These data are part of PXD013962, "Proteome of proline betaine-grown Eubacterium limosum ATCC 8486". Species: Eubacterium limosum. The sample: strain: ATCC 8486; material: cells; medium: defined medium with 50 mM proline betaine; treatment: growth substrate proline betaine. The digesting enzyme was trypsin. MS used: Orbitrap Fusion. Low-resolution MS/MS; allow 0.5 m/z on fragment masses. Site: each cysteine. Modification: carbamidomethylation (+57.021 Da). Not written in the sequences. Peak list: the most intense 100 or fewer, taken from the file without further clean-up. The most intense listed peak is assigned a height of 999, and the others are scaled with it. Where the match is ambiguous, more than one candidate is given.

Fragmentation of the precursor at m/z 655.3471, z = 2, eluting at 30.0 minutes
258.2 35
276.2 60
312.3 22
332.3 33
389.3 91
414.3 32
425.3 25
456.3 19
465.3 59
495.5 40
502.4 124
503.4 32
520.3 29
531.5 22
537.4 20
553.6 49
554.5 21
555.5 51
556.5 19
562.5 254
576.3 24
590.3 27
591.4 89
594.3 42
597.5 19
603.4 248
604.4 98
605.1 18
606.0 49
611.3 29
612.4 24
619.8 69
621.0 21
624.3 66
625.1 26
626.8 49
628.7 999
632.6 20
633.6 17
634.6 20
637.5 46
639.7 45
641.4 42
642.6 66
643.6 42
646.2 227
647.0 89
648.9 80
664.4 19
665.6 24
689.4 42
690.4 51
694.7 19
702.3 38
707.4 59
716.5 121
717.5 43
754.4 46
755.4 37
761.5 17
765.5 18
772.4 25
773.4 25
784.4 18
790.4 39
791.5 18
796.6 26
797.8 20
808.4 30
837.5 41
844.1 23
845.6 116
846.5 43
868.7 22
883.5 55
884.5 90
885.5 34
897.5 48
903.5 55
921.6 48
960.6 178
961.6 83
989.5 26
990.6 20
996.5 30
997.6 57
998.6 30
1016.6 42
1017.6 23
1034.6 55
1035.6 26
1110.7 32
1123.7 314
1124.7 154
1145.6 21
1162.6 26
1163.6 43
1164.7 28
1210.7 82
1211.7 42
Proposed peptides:
- VSYDELTLIEK (confident, 99%)
Elemental formula: C59H96N12O21
Theoretical neutral mass: 1308.6813 Da
Precursor error: -1.3 ppm
Intensity explained: 48%
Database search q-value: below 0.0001
Source protein: HTH cro/C1-type domain-containing protein (B2M23_11175, A0AAC9QUR5)
Protein positions: 74-84
Observed mass: 1308.680 Da
Peak annotations:
y2-18 258.2
y2 276.2
b3-18 332.3
y3 389.3
b4 465.3
y4 502.4
y4 iso1 503.4
y9(2+) 562.5
b5-18 576.3
b5 594.3
y5 603.4
y5 iso1 604.4
p-18(2+) 646.2
b6-18 689.4
b6 707.4
y6 716.5
y6 iso1 717.5
b7-18 790.4
b7 808.4
y7 845.6
y7 iso1 846.5
b8-18 903.5
b8 921.6
y8 960.6
y8 iso1 961.6
b9-18 1016.6
b9-18 iso1 1017.6
b9 1034.6
b9 iso1 1035.6
y9 1123.7
y9 iso1 1124.7
b10-18 1145.6
b10 1163.6
b10 iso1 1164.7
y10 1210.7
y10 iso1 1211.7